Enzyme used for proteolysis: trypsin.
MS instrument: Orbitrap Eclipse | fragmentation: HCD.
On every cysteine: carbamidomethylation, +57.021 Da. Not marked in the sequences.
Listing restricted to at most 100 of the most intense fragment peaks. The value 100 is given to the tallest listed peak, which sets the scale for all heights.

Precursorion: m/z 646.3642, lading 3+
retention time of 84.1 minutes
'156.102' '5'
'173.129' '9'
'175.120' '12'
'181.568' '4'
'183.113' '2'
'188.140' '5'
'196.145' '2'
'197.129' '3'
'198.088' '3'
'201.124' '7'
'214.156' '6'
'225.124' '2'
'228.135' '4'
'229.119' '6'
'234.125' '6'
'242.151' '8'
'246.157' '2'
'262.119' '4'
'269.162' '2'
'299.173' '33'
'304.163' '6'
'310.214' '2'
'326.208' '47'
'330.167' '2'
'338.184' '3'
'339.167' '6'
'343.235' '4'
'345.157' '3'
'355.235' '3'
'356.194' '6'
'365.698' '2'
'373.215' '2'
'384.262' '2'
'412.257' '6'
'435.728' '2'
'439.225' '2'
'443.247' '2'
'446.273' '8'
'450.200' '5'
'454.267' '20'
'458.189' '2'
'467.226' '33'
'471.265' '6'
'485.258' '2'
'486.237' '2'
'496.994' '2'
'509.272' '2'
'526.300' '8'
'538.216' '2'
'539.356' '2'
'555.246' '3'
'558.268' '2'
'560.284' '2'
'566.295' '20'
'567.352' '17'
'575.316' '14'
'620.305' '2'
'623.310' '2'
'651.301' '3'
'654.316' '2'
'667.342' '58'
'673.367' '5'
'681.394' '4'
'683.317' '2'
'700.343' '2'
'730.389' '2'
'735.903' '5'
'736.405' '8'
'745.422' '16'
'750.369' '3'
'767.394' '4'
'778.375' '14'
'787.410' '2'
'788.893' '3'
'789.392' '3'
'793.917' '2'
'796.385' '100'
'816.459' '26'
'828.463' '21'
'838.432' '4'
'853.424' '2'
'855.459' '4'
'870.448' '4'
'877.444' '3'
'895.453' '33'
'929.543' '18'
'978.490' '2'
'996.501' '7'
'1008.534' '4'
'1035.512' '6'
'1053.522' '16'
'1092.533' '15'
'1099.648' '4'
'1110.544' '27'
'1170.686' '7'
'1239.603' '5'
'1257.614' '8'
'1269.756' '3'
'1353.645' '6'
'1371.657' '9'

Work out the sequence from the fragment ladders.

Neutral mass 1936.071 Da (precursor m/z 646.3642, 3+).

The y ladder begins at 19.018 (water plus a proton) and is read from the C-terminus:
y1 175.120: +156.102 = R
y2 246.157: +71.037 = A
y4 446.273: +200.116 = a gap (could be L/I + S, or T + V, in either order)
y5 575.316: +129.043 = E
y ion 745.422: +170.106 = a gap (could be A + V, or G + L/I, in either order)
y ion 816.459: +71.037 = A
y ion 929.543: +113.084 = L/I
y ion 1099.648: +170.105 = a gap (could be A + V, or G + L/I, in either order)
y ion 1170.686: +71.038 = A
y ion 1269.756: +99.070 = V
The whole peptide (MH+) lies 667.32 above the last y ion, matching a stretch of undetermined residues

b ions: N-terminus first, starting mass one proton (1.007):
b2 229.119: +228.112 = a gap (could be D + L/I, or E + V, or M + P, in either order)
b4 458.189: +229.070 = a gap (could be D + N, in either order)
b5 555.246: +97.057 = P
b7 767.394: +212.148 = a gap (could be L/I + V, in either order)
b8 838.432: +71.038 = A
b ion 1008.534: +170.102 = a gap (could be A + V, or G + L/I, in either order)

The complement of y 1269.756 lies 113.08 from b 555.246: L/I

Putting the steps together: [gap 228.112][gap 229.070]PLVA[gap 170.102]LA[gap 170.106]E[gap 200.116]AR. This is not a full sequence. L is written for L/I.

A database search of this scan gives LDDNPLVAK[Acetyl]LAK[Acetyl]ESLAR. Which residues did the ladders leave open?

- LD: calculated 228.111, observed 228.112
- DN: calculated 229.070, observed 229.070
- K[Acetyl]: calculated 170.106, observed 170.102
- K[Acetyl]: calculated 170.106, observed 170.106
- SL: calculated 200.116, observed 200.116
The peptide's calculated mass is 1936.063 Da.

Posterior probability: 0.90
Fragment ions:
175.120  y1
246.157  y2
446.273  y4
575.316  y5
745.422  y6
373.215  y6++
816.459  y7
929.543  y8
1099.648  y9
1170.686  y10
1269.756  y11
229.119  b2
458.189  b4
555.246  b5
767.394  b7
838.432  b8
1008.534  b9
538.216  b5-NH3
651.301  b6-NH3
750.369  b7-NH3
673.367  b12-NH3++
201.124  a2